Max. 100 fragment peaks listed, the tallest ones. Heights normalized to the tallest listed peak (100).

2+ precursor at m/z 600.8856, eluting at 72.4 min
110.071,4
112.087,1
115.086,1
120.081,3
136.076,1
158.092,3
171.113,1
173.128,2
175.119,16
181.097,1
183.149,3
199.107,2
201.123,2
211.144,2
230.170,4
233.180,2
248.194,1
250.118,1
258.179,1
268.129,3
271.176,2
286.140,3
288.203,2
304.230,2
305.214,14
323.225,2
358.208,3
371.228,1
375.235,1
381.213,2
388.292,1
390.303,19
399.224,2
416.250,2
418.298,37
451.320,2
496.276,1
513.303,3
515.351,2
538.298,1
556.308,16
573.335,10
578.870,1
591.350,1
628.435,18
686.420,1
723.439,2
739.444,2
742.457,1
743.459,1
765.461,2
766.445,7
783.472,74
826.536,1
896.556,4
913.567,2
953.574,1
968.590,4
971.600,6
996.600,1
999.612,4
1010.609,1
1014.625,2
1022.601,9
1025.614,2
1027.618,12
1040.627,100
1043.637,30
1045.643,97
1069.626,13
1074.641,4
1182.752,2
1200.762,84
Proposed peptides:
1) [TMTpro]-IPIPTSLR	0.99
PTMs: a TMTpro tag on the N-terminus | Calculated mass: 1199.7562 Da | Error: +0.3 ppm | Bonds covered: 6 of 7 | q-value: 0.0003 | Protein's organism: Rattus norvegicus | Residues the ladder does not order: P4-T5
Annotated peaks:
175.119	y1+
288.203	y2+
375.235	y3+
573.335	y5+
686.420	y6+
783.472	y7+
418.298	b1+
515.351	b2+
628.435	b3+
826.536	b5+
913.567	b6+
158.092	y1-NH3+
271.176	y2-NH3+
358.208	y3-NH3+
556.308	y5-NH3+
765.461	y7-H2O+
766.445	y7-NH3+
390.303	a1+
1200.762	precursor+
268.129	PTS-H2O internal
286.140	PTS internal
399.224	IPTS internal
496.276	PIPTS internal
112.087	imm. R-NH3
305.214	whole tag

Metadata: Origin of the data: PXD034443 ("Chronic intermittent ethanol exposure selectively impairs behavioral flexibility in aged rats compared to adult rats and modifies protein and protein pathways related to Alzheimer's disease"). Origin (species): Rattus norvegicus. Recorded for this sample: material: hippocampus; time: young adult (8 weeks old at start); tmt mix: ethanol gavage and water gavage rats; fraction: 17. For digestion, trypsin was used. Data acquired on Q Exactive HF.